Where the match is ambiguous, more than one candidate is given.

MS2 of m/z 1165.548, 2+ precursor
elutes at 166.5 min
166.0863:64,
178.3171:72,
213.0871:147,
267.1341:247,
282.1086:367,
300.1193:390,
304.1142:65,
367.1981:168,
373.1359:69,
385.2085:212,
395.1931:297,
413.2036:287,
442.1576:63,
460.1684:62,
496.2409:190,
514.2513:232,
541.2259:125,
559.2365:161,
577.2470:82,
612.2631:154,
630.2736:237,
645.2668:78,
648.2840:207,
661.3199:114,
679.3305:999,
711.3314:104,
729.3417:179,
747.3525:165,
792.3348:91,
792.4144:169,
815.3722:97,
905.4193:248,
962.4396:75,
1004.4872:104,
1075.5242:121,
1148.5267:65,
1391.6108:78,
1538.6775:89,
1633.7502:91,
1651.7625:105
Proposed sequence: SDTSSVAVGC(cam)LAQDFLPDSITF (90%)
Theoretical neutral mass: 2329.0784 Da
Intensity explained: 68%
Bond coverage: 10 of 21
Source protein: Immunoglobulin heavy constant mu (IGHM, P01871)
Residues: 19-40
Measured neutral mass: 2329.081 Da
Peak annotations: 166.0863 y1 | 213.0871 internal-PD | 267.1341 y2 | 282.1086 internal-PDS-H2O | 300.1193 internal-PDS | 304.1142 b3 | 373.1359 b4-H2O | 413.2036 internal-LPDS | 460.1684 b5-H2O | 514.2513 internal-PDSIT | 559.2365 b6-H2O | 577.2470 b6 | 630.2736 b7-H2O | 648.2840 b7 | 661.3199 y6-H2O | 679.3305 y6 | 729.3417 b8-H2O | 747.3525 b8 | 792.4144 y7 | 1148.5267 b12 | 1391.6108 b14 | 1538.6775 b15 | 1633.7502 b16-H2O | 1651.7625 b16

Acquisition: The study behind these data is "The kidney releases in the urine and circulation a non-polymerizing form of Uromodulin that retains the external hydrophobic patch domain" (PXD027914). The specimen is from Homo sapiens. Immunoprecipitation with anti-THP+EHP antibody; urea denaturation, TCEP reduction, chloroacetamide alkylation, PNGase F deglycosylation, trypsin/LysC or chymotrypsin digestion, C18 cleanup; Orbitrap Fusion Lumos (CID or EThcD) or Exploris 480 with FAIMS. Recorded for this sample: method: Orbitrap Fusion Lumos, chymotrypsin digest, EThcD. The digest was prepared with chymotrypsin. Peptides were fragmented with HCD.